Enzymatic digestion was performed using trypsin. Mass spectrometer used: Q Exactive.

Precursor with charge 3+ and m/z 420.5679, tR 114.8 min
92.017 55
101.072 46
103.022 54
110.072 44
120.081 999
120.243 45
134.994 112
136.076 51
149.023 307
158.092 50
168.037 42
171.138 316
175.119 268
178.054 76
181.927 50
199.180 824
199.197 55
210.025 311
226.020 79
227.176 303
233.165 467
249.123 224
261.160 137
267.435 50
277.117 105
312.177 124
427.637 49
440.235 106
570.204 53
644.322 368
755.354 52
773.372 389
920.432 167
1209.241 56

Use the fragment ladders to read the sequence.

At charge 3+, a precursor m/z of 420.5679 gives a neutral mass of 1258.682 Da.

We read the y series from the C-terminus, starting from water plus a proton (19.018):
y1 175.119: +156.101 = R
y2 312.177: +137.058 = H
y3 440.235: +128.058 = Q
y5 644.322: +204.087 = a gap, perhaps F + G
y6 773.372: +129.050 = E
y7 920.432: +147.060 = F
Gap from the last y ion to MH+: 339.26 = an unresolved gap

What the steps support is <gap 339.26>FE<gap 204.087>QHR; they leave the rest open.

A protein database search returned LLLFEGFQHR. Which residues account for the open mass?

The gap of 339.26 is LLL, calculated 339.252.
The gap of 204.087 is GF, calculated 204.090.
Total: 1258.682 Da calculated, 1258.682 Da from the precursor.

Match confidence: 99%
What each peak is: {"y(1) +R": 175.12, "y(2) +H": 312.18, "y(3) +Q": 440.24, "y(5) +GF": 644.32, "y(6) +E": 773.37, "y(7) +F": 920.43, "b(2) +LL": 227.18, "y(1)-NH3": 158.09, "y(6)-H2O": 755.35, "a(2)": 199.18, "int LF-CO": 233.17, "int FE-CO": 249.12, "int LF": 261.16, "int FE": 277.12, "immonium H": 110.07, "immonium F": 120.08}